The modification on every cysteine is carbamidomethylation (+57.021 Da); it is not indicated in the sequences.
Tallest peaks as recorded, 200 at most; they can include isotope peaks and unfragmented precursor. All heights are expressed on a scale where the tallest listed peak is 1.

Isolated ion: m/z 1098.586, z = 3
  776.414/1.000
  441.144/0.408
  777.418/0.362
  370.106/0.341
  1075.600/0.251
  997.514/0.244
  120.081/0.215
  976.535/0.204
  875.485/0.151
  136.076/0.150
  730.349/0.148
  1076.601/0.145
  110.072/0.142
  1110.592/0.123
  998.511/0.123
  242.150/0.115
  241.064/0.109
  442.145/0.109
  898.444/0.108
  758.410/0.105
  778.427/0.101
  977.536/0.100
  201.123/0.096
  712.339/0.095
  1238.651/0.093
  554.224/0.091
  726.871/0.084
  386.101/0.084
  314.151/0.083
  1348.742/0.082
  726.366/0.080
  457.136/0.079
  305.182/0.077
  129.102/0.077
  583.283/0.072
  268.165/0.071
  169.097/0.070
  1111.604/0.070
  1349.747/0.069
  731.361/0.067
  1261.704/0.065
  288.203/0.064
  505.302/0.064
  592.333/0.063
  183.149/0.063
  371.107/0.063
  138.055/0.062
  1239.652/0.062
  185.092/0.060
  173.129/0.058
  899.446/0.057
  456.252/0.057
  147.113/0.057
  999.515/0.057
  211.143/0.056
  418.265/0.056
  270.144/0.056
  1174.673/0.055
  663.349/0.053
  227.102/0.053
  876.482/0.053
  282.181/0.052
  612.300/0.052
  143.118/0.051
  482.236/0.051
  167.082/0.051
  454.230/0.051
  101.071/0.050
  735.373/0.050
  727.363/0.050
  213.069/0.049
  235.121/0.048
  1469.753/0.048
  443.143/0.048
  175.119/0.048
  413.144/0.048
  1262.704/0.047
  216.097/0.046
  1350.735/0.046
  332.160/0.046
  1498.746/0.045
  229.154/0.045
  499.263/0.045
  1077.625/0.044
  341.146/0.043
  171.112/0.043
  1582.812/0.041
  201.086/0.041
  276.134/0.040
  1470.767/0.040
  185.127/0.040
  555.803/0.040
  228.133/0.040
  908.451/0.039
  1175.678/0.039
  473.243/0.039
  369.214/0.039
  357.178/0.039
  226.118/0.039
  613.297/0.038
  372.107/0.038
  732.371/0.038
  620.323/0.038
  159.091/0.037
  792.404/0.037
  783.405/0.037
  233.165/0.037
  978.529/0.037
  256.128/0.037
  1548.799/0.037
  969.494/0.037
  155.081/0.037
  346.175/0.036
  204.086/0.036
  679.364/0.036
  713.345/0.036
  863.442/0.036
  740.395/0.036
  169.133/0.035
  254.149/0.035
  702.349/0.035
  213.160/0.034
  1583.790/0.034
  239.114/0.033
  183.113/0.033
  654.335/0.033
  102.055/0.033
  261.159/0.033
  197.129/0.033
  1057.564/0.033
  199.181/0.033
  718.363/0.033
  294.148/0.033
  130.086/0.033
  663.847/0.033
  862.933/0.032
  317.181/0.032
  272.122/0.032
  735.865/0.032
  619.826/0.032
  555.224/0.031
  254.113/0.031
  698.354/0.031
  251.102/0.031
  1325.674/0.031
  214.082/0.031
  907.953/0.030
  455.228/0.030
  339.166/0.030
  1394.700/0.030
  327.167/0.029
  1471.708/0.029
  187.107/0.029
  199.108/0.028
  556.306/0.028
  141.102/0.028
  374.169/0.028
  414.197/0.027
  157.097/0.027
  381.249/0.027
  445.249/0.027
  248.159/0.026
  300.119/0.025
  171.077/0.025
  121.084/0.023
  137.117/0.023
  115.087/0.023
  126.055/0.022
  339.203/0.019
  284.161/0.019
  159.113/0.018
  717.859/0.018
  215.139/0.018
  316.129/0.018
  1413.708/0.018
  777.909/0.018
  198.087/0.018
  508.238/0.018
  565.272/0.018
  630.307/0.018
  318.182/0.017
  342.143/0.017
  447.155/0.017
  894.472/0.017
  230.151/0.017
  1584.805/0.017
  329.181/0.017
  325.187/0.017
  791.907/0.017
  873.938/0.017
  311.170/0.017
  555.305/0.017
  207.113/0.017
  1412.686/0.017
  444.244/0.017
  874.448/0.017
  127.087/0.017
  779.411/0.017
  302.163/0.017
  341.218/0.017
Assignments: y1 147.11 | y2 248.16 | y3 305.18 | y4 418.27 | y5 505.30 | y6 592.33 | y7 679.36 | y8 776.41 | y9 875.49 | y10 976.54 | y11 1075.60 | y12 1174.67 | y13 1261.70 | y14 1348.74 | b5 482.24 | b6 583.28 | b7 730.35 | b9 898.44 | b10 997.51 | b10(2+) 499.26 | b11 1110.59 | b11(2+) 555.80 | b12 1238.65 | b12(2+) 619.83 | b13 1325.67 | b13(2+) 663.35 | b15 1469.75 | b15(2+) 735.37 | b16 1582.81 | b16(2+) 791.91 | y1-H2O 129.10 | y1-NH3 130.09 | y2-H2O 230.15 | y4-NH3(2+) 201.12 | y8-H2O 758.41 | b2-H2O 171.08 | b4-H2O 327.17 | b6-H2O 565.27 | b7-H2O 712.34 | b13-H2O(2+) 654.34 | b14-H2O 1394.70 | b14-NH3(2+) 698.35 | b15-H2O(2+) 726.37 | b15-NH3(2+) 726.87 | b16-NH3(2+) 783.41 | b18-H2O(2+) 907.95 | b18-NH3(2+) 908.45 | internal PA-CO 141.10 | internal AV-CO 143.12 | internal GV 157.10 | internal SV-CO 159.11 | internal PS-H2O 167.08 | internal PA 169.10 | internal VP-CO 169.13 | internal AV 171.11 | internal PS 185.09 | internal SV 187.11 | internal VP 197.13 | internal QS-H2O 198.09 | internal VL 213.16 | internal QS 216.10 | internal HT 239.11 | internal LQ 242.15 | internal YS 251.10 | internal PSS-H2O 254.11 | internal PAV 268.17 | internal PSS 272.12 | internal VPS 284.16 | internal LQS-H2O 311.17 | internal LQS 329.18 | internal VLQ 341.22 | internal TFP 346.18 | internal PAVL 381.25 | immonium Q 101.07 | immonium H 110.07 | immonium F 120.08 | immonium Y 136.08 | immonium F 13C 121.08 | b11(2+) 13C 556.31 | b12(2+) 13C 620.32 | b13(2+) 13C 663.85 | b7-H2O 13C 713.35 | y8 13C 777.42 | y8 13C2 778.43 | y9 13C 876.48 | b9 13C 899.45 | y10 13C 977.54 | b10 13C 998.51 | b10 13C2 999.52 | y11 13C 1076.60 | b11 13C 1111.60 | y12 13C 1175.68 | b12 13C 1239.65 | y13 13C 1262.70 | y14 13C 1349.75 | b15 13C 1470.77
Sequence: TSGVHTFPAVLQSSGLYSLSSVVTVPSSSLGTK
Probability: 0.99
Molecular formula: C146H237N37O49
Monoisotopic mass: 3292.7191 Da
Bond coverage: 24 of 32
From protein: Immunoglobulin heavy constant gamma 4 (IGHG4, P01861)
Protein positions: 47-79
Residues whose order the peaks leave open: T1-H5, P8-A9, S14-G15, Y17-L19

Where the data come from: The material is from Homo sapiens. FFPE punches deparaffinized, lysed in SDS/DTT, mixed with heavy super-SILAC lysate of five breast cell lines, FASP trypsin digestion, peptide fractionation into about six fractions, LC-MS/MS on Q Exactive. Recorded for this sample: material: breast tumour tissue (FFPE) spiked with super-SILAC mix. Note that fragmentation was by HCD.